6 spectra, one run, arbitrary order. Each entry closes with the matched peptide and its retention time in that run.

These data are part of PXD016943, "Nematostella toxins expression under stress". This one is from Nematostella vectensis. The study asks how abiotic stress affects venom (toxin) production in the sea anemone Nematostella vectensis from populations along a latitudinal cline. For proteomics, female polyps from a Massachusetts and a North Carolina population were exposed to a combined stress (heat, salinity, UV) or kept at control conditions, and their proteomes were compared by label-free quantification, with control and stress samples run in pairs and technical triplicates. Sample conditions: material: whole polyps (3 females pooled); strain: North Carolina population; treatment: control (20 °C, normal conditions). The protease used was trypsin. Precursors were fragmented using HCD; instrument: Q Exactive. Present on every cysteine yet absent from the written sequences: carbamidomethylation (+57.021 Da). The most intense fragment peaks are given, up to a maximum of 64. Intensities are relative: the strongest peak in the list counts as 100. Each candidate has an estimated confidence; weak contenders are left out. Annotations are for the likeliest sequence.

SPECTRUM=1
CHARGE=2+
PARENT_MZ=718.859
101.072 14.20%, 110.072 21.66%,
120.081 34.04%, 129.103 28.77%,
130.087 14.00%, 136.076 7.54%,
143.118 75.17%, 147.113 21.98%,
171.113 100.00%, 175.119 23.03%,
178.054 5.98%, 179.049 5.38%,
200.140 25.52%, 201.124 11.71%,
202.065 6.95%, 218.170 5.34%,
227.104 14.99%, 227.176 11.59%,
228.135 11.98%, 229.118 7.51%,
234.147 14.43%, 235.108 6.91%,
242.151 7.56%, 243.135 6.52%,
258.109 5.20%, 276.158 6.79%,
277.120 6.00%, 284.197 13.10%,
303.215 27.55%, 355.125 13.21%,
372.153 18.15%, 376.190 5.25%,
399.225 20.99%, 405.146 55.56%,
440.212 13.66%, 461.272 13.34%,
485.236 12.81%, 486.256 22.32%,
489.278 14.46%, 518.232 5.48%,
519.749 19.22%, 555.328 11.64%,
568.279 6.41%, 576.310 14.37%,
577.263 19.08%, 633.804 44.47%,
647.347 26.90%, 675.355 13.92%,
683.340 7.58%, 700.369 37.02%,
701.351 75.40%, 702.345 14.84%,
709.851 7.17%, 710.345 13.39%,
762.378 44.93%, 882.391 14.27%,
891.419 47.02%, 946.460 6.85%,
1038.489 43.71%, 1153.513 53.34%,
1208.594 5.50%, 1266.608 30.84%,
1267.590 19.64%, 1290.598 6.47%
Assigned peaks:
- b2, 171.113
- a2, 143.118
- y10, 1153.513
- y8, 891.419
- y7, 762.378
- y11^2, 633.804
- y9, 1038.489
- imm(F), 120.081
- y11, 1266.608
- y2, 303.215
- y6, 647.347
- y1, 175.119
- b4, 399.225
- y9^2, 519.749
- y10^2, 577.263
- y4, 489.278
- y5, 576.310
- prec-NH3^2, 710.345
- b3, 284.197
- internal-LD-CO, 201.124
- y12^2, 683.340
- internal-LD, 229.118
- prec-H2O^2, 709.851
- internal-FE, 277.120
- internal-LDF, 376.190
Putative IDs:
- AVLDFEDASGEKR [0.99]
Recorded at 63.5 min

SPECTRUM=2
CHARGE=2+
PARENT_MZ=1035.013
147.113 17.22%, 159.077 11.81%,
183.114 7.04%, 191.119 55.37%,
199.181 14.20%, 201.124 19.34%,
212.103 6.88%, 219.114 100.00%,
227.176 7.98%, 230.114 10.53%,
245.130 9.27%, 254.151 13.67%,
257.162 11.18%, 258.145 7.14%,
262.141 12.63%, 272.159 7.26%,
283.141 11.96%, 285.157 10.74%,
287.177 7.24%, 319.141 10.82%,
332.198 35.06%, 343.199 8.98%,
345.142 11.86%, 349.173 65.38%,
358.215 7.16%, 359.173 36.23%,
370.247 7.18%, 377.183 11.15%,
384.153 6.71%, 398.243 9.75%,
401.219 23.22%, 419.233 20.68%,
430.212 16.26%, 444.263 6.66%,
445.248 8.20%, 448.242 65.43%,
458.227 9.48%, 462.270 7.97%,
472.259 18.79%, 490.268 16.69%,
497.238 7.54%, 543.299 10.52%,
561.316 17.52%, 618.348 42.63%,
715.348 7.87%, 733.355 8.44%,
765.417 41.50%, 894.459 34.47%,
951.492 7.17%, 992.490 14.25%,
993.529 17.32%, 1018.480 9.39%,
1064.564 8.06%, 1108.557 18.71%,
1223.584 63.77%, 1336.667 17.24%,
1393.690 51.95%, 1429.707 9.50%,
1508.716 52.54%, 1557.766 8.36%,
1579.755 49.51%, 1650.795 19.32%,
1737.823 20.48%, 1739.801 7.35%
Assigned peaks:
- b2, 219.114
- y4, 448.242
- y3, 349.173
- y11, 1223.584
- a2, 191.119
- y13, 1393.690
- y15, 1579.755
- y6, 618.348
- y7, 765.417
- b3, 332.198
- y8, 894.459
- b4-H2O, 401.219
- b4, 419.233
- y17, 1737.823
- internal-LS, 201.124
- y16, 1650.795
- b5-H2O, 472.259
- y10, 1108.557
- y9, 993.529
- y12, 1336.667
- y1, 147.113
- b5, 490.268
- internal-LSA-H2O, 254.151
- y2, 262.141
- internal-SAAD, 345.142
- internal-SA, 159.077
- internal-SAA, 230.114
- b6-H2O, 543.299
- internal-LSAA, 343.199
- b8, 733.355
- a5, 462.270
- b8-H2O, 715.348
- internal-LSA, 272.159
- internal-LS-H2O, 183.114
- internal-SAA-H2O, 212.103
Putative IDs:
- AFLSAADGIDDVEFGIVSDK [0.99]
Recorded at 127.8 min

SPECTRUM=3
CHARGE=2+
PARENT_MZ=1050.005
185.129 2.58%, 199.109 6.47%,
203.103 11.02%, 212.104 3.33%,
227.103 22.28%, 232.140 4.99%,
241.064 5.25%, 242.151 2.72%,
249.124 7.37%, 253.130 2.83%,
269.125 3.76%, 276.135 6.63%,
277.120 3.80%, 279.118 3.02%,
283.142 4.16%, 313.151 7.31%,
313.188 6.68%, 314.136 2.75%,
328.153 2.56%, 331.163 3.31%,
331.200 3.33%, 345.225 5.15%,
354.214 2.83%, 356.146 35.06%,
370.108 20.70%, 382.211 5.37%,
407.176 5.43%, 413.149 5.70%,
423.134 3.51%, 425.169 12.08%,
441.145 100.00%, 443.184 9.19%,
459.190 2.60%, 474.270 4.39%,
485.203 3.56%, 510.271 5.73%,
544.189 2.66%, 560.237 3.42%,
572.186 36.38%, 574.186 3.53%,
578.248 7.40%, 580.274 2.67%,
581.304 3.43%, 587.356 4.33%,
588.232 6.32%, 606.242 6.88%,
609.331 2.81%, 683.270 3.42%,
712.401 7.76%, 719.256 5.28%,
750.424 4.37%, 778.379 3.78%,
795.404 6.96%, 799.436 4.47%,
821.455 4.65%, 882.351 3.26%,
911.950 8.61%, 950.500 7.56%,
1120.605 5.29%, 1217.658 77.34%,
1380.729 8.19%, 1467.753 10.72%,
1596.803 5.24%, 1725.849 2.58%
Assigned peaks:
- y11, 1217.658
- internal-PEE, 356.146
- y13, 1467.753
- y16^2, 911.950
- y12, 1380.729
- y8, 950.500
- a2, 249.124
- internal-PEESY, 606.242
- y10, 1120.605
- y14, 1596.803
- y3, 345.225
- y2, 232.140
- y7, 821.455
- y4, 474.270
- y6, 750.424
- y5, 587.356
- b2, 277.120
- b4-H2O, 485.203
- b7, 882.351
- y11^2, 609.331
- y15, 1725.849
Putative IDs:
- EFPEESYPGIEAYLELGR [0.99]
Recorded at 132.6 min

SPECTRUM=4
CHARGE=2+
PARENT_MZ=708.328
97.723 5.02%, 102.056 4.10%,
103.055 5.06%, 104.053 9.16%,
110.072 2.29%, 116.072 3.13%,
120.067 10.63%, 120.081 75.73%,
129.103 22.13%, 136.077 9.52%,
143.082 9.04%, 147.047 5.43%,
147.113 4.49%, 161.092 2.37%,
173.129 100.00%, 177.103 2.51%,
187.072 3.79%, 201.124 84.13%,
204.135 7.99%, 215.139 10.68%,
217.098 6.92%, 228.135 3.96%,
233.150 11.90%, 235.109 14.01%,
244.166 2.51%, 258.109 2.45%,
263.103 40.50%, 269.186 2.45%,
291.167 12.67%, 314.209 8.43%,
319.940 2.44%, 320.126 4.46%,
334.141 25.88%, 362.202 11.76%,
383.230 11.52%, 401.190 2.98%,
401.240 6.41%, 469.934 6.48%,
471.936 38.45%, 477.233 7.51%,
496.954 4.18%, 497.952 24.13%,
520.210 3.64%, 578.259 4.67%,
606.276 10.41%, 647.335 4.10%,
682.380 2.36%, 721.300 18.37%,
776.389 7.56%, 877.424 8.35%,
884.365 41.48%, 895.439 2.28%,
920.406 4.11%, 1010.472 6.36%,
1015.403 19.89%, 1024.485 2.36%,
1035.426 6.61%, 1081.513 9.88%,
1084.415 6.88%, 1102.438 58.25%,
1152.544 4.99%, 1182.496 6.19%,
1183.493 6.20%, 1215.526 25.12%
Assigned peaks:
- a2, 173.129
- b2, 201.124
- y10, 1102.438
- y8, 884.365
- y11, 1215.526
- y1-H2O, 129.103
- y9, 1015.403
- y7, 721.300
- y3, 291.167
- y4, 362.202
- b4-H2O, 383.230
- y6, 606.276
- imm(Y), 136.077
- imm(M), 104.053
- b3, 314.209
- y2, 204.135
- y5, 477.233
- b4, 401.240
- y1, 147.113
- imm(E), 102.056
- internal-DA, 187.072
Putative IDs:
- SIISMYDEDASGK [0.99]
Recorded at 84.7 min

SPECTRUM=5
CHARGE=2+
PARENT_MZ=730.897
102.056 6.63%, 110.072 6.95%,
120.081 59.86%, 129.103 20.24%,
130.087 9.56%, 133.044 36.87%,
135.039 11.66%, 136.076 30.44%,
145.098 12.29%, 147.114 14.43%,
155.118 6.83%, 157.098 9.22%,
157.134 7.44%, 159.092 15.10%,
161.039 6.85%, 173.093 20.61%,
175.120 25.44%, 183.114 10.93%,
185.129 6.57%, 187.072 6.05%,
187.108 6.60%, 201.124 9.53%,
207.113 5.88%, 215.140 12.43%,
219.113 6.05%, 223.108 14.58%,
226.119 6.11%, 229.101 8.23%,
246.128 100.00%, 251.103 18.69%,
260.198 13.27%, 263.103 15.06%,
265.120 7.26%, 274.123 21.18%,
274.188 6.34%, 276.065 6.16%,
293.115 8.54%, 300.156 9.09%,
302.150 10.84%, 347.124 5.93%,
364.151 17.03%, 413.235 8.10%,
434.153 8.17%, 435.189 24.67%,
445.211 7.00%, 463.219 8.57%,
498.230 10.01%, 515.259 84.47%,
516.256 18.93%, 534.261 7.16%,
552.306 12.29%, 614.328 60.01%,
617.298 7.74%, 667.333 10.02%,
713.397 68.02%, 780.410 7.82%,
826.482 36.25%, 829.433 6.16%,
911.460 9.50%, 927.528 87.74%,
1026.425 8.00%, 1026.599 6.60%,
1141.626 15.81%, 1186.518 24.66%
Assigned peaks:
- y8, 927.528
- y4, 515.259
- y6, 713.397
- y5, 614.328
- imm(F), 120.081
- y7, 826.482
- y1, 175.120
- b4, 435.189
- b2, 173.093
- internal-TFD, 364.151
- y10, 1141.626
- internal-FD, 263.103
- internal-TL, 215.140
- a2, 145.098
- internal-VT-H2O, 183.114
- b3-H2O, 302.150
- y4-NH3, 498.230
- internal-VT, 201.124
- internal-TFDV, 463.219
- b6-H2O, 617.298
- b5, 534.261
- y9, 1026.599
- internal-PQ, 226.119
Putative IDs:
- ATFDVTLVVPQDR [0.99]
Recorded at 104.8 min

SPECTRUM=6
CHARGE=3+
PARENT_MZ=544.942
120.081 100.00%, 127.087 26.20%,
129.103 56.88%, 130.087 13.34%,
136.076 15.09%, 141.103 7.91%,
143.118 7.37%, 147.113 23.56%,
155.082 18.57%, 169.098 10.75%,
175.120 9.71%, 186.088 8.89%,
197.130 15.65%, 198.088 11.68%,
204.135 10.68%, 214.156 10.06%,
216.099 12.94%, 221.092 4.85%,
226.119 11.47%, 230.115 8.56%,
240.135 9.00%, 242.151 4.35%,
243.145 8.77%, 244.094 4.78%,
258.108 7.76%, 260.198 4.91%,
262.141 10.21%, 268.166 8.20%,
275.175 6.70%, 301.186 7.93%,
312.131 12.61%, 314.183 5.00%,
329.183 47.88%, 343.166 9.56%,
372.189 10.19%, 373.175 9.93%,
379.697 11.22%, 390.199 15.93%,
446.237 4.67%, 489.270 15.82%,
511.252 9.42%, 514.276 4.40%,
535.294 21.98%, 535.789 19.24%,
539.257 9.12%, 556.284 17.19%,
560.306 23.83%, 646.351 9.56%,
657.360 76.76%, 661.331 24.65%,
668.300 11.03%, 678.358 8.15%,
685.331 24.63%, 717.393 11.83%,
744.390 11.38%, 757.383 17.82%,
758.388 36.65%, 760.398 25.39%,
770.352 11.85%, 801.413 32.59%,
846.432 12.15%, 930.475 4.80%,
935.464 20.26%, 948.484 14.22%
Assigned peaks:
- imm(F), 120.081
- y6, 657.360
- y1-H2O, 129.103
- y6^2, 329.183
- y8, 801.413
- b6, 685.331
- y5, 560.306
- y1, 147.113
- b5, 556.284
- y3, 390.199
- y4, 489.270
- y9, 948.484
- y1-NH3, 130.087
- internal-QD-CO, 216.099
- b2-NH3, 226.119
- y7, 744.390
- b6-NH3, 668.300
- internal-PA, 169.098
- y2, 262.141
- y3-H2O, 372.189
- y3-NH3, 373.175
- b6^2, 343.166
- internal-PAVQD, 511.252
- internal-AN, 186.088
- b2, 243.145
- internal-QE-CO, 230.115
- internal-PAV, 268.166
- internal-PA-CO, 141.103
- internal-QE, 258.108
- b3, 314.183
- y9-H2O, 930.475
- internal-QD, 244.094
Putative IDs:
- NKANQEFGSPAVQDK [0.99]
Recorded at 38.4 min